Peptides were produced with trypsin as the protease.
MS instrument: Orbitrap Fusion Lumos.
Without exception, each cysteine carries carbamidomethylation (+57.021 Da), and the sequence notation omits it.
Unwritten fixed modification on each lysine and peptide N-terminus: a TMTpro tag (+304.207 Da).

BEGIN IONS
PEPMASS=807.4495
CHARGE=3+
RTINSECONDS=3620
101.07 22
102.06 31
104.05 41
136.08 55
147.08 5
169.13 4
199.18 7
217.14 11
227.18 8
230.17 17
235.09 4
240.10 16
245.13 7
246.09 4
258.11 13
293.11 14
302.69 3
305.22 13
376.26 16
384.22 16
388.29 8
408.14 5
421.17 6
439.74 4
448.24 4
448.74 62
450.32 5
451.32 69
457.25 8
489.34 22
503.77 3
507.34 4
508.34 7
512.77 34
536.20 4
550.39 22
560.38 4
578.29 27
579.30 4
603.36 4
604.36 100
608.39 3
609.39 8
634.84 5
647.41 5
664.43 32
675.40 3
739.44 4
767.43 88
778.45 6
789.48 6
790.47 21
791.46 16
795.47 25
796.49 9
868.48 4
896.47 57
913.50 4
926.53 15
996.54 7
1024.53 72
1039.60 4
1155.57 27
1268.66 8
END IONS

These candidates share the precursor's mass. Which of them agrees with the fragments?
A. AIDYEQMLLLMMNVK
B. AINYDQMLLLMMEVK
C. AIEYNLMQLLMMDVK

AIDYEQMLLLMMNVK, listed as A. The b and y ions that match come to 13 for A, 4 for B and 4 for C.

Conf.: very strong
Identified fragments: [(604.36, "b3+"), (767.43, "b4+"), (1024.53, "b6+"), (451.32, "y1+"), (896.47, "b5+"), (136.08, "immonium Y"), (104.05, "immonium M"), (664.43, "y3+"), (102.06, "immonium E"), (1155.57, "b7+"), (795.47, "y4+"), (101.07, "immonium Q"), (550.39, "y2+"), (489.34, "b2+"), (376.26, "b1+"), (240.10, "EQ-H2O internal"), (293.11, "YE internal"), (305.22, "cleaved tag"), (258.11, "EQ internal"), (217.14, "ML-CO internal"), (227.18, "LL internal"), (1268.66, "b8+"), (245.13, "ML internal"), (199.18, "LL-CO internal"), (778.45, "y4-NH3+"), (421.17, "YEQ internal"), (647.41, "y3-NH3+"), (408.14, "DYE internal"), (1039.60, "y6+"), (739.44, "a4+"), (246.09, "MN internal"), (868.48, "a5+"), (536.20, "DYEQ internal")]